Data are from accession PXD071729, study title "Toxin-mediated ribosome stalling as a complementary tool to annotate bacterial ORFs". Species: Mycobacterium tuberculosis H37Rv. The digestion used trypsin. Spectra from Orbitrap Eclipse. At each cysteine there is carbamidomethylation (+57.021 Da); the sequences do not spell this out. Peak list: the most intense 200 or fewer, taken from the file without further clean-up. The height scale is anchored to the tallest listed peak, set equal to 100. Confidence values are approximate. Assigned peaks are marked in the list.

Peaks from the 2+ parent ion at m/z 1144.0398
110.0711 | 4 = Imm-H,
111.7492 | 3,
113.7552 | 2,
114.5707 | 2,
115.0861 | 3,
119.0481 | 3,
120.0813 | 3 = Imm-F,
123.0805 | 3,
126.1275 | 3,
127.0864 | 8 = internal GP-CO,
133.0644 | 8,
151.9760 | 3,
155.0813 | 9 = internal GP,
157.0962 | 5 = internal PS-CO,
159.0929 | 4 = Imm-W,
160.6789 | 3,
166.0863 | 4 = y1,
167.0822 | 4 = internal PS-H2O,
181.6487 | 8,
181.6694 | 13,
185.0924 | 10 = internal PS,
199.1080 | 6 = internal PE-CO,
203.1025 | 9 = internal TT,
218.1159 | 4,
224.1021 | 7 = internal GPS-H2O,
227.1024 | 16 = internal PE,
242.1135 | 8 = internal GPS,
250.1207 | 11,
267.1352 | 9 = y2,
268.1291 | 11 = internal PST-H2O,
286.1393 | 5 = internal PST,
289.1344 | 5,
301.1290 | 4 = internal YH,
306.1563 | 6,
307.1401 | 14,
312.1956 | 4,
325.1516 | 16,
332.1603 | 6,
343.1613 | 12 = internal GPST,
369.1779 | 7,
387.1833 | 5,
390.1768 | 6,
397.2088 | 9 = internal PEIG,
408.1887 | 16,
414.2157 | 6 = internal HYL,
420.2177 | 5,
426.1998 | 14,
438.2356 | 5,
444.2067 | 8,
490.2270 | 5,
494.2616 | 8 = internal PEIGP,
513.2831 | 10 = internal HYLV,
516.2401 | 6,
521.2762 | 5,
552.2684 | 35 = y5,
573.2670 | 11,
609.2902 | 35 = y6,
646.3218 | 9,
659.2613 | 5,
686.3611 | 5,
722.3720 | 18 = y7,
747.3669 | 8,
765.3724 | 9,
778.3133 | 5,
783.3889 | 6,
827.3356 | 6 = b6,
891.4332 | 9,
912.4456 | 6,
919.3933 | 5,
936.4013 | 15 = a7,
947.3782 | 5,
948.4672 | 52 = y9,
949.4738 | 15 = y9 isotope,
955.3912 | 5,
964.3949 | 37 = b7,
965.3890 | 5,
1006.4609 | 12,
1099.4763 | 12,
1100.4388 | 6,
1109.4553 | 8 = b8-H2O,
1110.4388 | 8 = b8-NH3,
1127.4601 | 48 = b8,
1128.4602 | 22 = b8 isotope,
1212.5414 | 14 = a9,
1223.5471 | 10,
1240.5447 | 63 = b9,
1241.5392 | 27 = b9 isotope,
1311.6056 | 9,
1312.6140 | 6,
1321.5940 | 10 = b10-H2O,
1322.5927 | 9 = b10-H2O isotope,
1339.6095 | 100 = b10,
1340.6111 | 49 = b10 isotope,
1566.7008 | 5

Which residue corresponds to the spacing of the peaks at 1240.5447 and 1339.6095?
The distance between the peaks is 99.0648, which fits the residue mass of valine (V), 99.0684.

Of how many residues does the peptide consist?
Its length is 19 residues.

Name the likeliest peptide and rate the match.
- WFDTNYHYLVPEIGPSTTF [very strong, 99%]

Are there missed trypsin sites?
No.

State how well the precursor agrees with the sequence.
The calculated m/z equals 1144.0389; accordingly, the error equals +0.7 ppm.

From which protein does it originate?
5-methyltetrahydropteroyltriglutamate--homocysteine methyltransferase (metE, P9WK07), residues 119 to 137.